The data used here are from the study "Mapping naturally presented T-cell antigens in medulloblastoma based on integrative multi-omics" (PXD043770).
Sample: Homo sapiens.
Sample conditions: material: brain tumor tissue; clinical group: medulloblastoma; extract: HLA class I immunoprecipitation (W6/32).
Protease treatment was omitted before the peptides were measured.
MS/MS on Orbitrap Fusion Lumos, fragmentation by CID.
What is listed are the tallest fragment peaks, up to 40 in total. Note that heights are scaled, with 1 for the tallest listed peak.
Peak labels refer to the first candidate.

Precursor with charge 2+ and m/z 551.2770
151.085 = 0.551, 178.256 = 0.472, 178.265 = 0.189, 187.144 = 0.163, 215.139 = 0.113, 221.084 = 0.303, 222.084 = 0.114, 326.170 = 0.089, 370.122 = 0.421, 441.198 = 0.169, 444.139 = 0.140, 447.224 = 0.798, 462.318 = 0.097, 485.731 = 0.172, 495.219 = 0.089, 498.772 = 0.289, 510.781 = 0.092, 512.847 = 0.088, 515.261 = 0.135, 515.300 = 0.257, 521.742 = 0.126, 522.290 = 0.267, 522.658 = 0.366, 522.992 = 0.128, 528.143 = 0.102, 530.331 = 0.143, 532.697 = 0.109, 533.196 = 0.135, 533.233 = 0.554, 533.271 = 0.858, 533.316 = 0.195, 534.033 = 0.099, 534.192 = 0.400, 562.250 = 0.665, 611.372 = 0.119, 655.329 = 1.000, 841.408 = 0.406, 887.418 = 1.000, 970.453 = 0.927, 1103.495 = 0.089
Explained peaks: 187.144 (a2), 215.139 (b2), 326.170 (int IPD), 441.198 (int PDLD), 447.224 (y3), 522.290 (b5-H2O), 562.250 (y4), 655.329 (b6), 841.408 (b7), 887.418 (y7), 970.453 (b8)
Best candidate: TIPDLDWEL
Certainty: firm
Formula: C51H76N10O17; Calculated monoisotopic mass: 1100.5390 Da; Intensity explained: 45%; Backbone bonds with an ion: 5 of 8; Precursor neutral mass: 1100.539 Da; Residues whose order the peaks leave open: T1-I2, P3-L5